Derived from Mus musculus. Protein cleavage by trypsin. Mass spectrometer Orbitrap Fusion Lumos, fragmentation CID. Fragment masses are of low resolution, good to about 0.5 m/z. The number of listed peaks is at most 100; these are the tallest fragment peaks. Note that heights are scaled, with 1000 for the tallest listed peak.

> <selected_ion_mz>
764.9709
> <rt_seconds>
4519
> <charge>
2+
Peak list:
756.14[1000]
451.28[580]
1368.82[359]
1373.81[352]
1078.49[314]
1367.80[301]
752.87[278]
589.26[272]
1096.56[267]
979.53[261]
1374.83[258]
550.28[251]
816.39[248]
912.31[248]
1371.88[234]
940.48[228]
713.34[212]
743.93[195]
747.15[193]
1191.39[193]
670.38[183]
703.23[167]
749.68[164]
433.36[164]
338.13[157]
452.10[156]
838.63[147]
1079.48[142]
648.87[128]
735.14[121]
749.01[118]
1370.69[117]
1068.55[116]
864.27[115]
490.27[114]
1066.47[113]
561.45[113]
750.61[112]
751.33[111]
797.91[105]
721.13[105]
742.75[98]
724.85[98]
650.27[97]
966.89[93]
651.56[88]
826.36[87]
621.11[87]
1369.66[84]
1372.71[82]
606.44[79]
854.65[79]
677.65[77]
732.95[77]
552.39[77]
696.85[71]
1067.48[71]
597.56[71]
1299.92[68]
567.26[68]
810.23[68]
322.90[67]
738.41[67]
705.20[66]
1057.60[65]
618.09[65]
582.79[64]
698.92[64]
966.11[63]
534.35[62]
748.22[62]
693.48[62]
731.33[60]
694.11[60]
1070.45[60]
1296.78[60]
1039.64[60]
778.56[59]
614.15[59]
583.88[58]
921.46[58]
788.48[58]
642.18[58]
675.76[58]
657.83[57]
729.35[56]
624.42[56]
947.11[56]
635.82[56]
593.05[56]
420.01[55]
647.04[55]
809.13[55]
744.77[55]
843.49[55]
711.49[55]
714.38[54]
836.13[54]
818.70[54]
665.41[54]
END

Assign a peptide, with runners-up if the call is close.
[TMTpro]-QGVNLYVK[TMTpro], probability 99%

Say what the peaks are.
y1	451.28
y1 iso1	452.10
b2	490.27
y2	550.28
b3	589.26
b4	703.23
y3	713.34
y3 iso1	714.38
parent-H2O 2+	756.14
b5	816.39
y4	826.36
y5	940.48
b6	979.53
y6	1039.64
b7	1078.49
b7 iso1	1079.48
y7	1096.56

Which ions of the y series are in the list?
y1, y2, y3, y4, y5, y6 and y7.

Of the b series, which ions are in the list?
b2, b3, b4, b5, b6 and b7.

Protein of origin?
Polyadenylate-binding protein 1 (Pabpc1, P29341), residues 292 to 299; number of other genes with the same peptide: 1.